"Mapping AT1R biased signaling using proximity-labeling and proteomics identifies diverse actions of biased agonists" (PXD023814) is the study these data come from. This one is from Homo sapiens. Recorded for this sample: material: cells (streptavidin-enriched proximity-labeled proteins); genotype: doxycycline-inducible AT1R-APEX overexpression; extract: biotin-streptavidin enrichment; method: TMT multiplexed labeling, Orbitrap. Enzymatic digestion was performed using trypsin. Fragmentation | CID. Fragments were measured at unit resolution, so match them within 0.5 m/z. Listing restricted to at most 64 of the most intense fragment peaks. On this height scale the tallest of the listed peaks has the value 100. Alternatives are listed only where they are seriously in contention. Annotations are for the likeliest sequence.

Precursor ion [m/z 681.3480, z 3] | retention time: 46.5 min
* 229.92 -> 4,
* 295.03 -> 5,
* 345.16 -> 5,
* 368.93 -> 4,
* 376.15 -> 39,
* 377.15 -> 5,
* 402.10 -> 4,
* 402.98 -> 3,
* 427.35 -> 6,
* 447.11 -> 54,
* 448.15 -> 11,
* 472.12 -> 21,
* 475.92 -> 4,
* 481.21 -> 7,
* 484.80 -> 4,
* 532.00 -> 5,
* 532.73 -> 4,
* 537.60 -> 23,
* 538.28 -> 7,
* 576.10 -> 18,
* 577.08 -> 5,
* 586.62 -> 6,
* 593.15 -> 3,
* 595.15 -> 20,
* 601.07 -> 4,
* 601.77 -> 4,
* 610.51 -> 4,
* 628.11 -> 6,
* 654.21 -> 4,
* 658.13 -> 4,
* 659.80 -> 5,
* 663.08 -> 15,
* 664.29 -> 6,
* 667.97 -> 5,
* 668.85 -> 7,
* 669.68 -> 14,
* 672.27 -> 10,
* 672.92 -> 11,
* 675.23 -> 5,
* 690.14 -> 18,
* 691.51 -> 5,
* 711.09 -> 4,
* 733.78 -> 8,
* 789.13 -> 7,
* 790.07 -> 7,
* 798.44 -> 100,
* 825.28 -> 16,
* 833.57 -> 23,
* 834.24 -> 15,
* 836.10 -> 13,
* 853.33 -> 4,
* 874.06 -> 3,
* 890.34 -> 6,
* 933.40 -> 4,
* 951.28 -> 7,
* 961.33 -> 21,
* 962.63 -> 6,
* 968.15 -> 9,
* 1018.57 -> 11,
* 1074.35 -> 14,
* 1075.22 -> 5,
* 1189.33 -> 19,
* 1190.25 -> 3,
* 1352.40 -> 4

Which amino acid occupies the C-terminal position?
The residue is lysine (K).

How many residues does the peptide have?
Length: 14 residues.

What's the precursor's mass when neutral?
The value is 2041.022 Da, the product of (m/z − 1.00728) and 3.

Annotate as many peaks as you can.
376.15 y1 +K(tmt); 447.11 y2 +A; 576.10 y3 +E; 690.14 y4 +N; 853.33 y5 +Y; 968.15 y6 +D; 484.80 y6(2+); 890.34 b6; 961.33 b7 +A; 481.21 b7(2+); 1074.35 b8 +L; 537.60 b8(2+); 1189.33 b9 +D; 595.15 b9(2+); 1352.40 b10 +Y; 733.78 b11(2+) +N; 798.44 b12(2+) +E; 833.57 b13(2+) +A; 672.27 y4-H2O; 836.10 y5-NH3; 951.28 y6-NH3; 472.12 b7-H2O(2+); 825.28 b13-H2O(2+) or b13-NH3(2+); 377.15 y1 iso1; 448.15 y2 iso1; 577.08 y3 iso1; 1075.22 b8 iso1; 1190.25 b9 iso1

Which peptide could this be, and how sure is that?
1) (tmt)-ALC(cam)NDSALDYNEAK(tmt), secure

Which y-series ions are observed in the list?
y1, y2, y3, y4, y5 and y6.

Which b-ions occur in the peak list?
b6, b7, b8, b9, b10, b11, b12 and b13.